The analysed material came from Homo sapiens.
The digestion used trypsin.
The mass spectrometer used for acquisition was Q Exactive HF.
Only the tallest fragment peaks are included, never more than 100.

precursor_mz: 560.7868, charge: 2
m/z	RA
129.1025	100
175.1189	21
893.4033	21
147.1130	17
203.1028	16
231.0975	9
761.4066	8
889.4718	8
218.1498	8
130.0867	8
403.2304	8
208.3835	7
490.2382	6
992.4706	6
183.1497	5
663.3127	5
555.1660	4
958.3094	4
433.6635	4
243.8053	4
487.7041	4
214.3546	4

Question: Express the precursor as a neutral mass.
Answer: Neutral mass: 1119.559 Da; formula: (m/z − 1.00728) × 2.

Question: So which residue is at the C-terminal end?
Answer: K = lysine.

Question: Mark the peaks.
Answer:
147.11	y1
218.15	y2
403.23	y4
663.31	y6
893.40	y8
992.47	y9
129.10	y1-H2O
130.09	y1-NH3

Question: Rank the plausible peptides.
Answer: KVTEMEGQAK (confidence 0.99)

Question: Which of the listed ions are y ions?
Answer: y1, y2, y4, y6, y8 and y9.

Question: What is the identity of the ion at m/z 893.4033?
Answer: You are looking at y8 at m/z 893.4033, which corresponds to the last 8 residues (TEMEGQAK), charge 1+.

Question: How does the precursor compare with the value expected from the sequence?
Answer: -0.3 ppm, based on a calculated m/z of 560.7870.

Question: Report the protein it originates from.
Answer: Uveal autoantigen with coiled-coil domains and ankyrin repeats (UACA, Q9BZF9), residues 608 to 617.